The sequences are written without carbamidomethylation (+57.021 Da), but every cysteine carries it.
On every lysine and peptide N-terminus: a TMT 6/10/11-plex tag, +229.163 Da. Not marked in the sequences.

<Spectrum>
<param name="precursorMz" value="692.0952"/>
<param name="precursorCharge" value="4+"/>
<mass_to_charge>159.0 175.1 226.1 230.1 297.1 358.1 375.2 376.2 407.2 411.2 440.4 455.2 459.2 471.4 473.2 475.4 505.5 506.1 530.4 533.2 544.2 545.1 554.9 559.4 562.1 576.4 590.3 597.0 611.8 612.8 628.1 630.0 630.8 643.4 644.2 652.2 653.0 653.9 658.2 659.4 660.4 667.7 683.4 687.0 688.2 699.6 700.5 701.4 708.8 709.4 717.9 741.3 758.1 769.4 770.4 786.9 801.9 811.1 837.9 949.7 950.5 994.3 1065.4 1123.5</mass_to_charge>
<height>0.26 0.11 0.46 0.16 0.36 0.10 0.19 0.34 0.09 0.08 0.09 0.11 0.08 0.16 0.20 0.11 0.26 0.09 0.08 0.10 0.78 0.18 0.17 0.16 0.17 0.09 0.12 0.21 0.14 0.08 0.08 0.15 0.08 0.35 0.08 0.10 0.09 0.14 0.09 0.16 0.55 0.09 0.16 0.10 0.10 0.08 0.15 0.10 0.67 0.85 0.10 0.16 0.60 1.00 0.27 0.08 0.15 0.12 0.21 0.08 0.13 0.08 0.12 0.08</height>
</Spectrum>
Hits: {"QADPQPQAWPPPDS(ph)PVRVDTVR": "98%"}
Modified residues: phosphorylation on S14; Share of listed intensity explained: 41%; Measured neutral mass: 2764.352 Da
Peak labels:
159.0 immonium W
175.1 y1
358.1 b1
375.2 y3
411.2 b2-H2O
471.4 y8^2
544.2 b3
545.1 b3 isotope
554.9 y9^2
667.7 precursor-H3PO4^4
709.4 y12^2
758.1 y13^2
769.4 b5
770.4 b5 isotope
801.9 y14-H3PO4^2
950.5 y16^2
994.3 b7
1065.4 b8

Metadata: Taxonomy: Homo sapiens. The study asks how the liver proteome and phosphoproteome change when chronic hepatitis C is treated with direct-acting antivirals. Paired liver biopsies from 8 patients, taken before and immediately after treatment, were TMT-labelled and analysed for global proteins and phosphopeptides. Experimental condition: material: liver biopsy; clinical group: chronic hepatitis C virus infection; treatment: before and after direct-acting antiviral therapy mixed in TMT plex. The peptides were measured on Orbitrap Fusion. The fragment scans are low resolution (about ±0.5 m/z).